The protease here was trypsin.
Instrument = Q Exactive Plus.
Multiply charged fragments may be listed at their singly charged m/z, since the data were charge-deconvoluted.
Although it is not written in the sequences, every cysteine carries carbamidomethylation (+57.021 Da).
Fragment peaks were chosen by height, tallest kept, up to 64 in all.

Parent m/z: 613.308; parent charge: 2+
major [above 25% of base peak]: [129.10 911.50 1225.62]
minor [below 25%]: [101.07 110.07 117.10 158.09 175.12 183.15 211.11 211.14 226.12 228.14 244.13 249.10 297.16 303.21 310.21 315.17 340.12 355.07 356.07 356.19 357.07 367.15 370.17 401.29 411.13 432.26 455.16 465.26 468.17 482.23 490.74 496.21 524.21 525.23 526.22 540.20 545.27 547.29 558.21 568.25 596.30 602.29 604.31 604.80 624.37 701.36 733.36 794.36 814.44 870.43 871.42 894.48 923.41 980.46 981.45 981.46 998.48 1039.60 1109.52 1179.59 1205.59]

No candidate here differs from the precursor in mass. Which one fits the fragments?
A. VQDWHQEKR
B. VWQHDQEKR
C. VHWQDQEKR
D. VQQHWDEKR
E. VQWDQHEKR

D, VQQHWDEKR. Count of matched b and y ions: 7 for A, 5 for B, 5 for C, 11 for D and 7 for E.

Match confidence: almost certain, 99%
Matched peaks:
101.07 imm(Q)
110.07 imm(H)
158.09 y1-NH3
175.12 y1
211.11 b2-NH3
228.14 b2
303.21 y2
356.19 b3
432.26 y3
490.74 y7-H2O 2+
547.29 y4
604.80 p-NH3 2+
733.36 y5
794.36 b6
870.43 y6
923.41 b7
980.46 y7-H2O
981.45 y7-NH3
998.48 y7
1109.52 y8-NH3
1225.62 p